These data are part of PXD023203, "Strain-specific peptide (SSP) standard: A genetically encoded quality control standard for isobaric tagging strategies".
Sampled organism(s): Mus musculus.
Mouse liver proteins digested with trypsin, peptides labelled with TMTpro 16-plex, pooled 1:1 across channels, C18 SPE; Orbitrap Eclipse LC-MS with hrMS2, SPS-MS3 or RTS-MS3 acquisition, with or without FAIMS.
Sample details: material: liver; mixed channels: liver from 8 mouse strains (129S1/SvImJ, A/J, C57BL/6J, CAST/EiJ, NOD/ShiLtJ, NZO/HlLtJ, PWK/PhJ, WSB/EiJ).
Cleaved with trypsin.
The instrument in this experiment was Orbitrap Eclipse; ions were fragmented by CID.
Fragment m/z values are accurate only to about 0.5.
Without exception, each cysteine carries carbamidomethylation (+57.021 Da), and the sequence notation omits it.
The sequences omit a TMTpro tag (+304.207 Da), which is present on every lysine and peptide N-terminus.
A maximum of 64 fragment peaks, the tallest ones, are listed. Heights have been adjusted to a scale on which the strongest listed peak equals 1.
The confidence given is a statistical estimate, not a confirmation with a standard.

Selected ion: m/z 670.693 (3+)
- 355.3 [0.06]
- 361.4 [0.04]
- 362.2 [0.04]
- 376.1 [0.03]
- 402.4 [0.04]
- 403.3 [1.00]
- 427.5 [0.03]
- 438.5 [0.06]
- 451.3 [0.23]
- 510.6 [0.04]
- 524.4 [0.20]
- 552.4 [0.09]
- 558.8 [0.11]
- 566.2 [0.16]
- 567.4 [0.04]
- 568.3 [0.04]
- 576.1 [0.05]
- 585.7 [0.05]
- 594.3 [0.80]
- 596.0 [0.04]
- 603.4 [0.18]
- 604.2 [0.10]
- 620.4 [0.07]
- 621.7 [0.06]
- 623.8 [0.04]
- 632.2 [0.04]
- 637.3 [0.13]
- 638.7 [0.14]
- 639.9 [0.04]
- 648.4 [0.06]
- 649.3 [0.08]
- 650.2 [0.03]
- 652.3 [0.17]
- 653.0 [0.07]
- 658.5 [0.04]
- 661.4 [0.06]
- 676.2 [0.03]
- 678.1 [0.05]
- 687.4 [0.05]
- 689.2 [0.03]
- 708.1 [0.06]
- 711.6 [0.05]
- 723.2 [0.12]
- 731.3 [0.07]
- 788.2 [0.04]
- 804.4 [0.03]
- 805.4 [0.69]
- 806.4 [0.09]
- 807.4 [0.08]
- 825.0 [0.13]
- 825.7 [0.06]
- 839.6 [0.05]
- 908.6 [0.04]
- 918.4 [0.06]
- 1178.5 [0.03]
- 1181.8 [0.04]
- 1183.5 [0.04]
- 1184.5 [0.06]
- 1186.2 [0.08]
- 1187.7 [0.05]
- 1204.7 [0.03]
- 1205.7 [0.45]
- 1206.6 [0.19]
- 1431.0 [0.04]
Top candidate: EELQAN(deam)GSAPAADK
Reliability: 99%
Modified residues: deamidation on N6 | Formula: C73[13C]14H142N18[15N]4O31 | Calculated mass: 2009.0562 Da | Protein: Myristoylated alanine-rich C-kinase substrate (Marcks, P26645) | Position in protein: 56-69 | Measured neutral mass: 2009.057 Da | Order taken from the database: E1-L3, A5-G7, S8-A9, P10-A11
Peak identities: y(5)++ (403.3); y(1) (451.3); b(7)++ (524.4); b(8)-H2O++ (558.8); y(2) (566.2); b(9)-H2O++ (594.3); b(9)++ (603.4); y(3) (637.3); b(3) (676.2); b(11)++ (687.4); b(12)++ (723.2); b(4) (804.4); y(5) (805.4); y(5) 13C (806.4); b(9) (1205.7)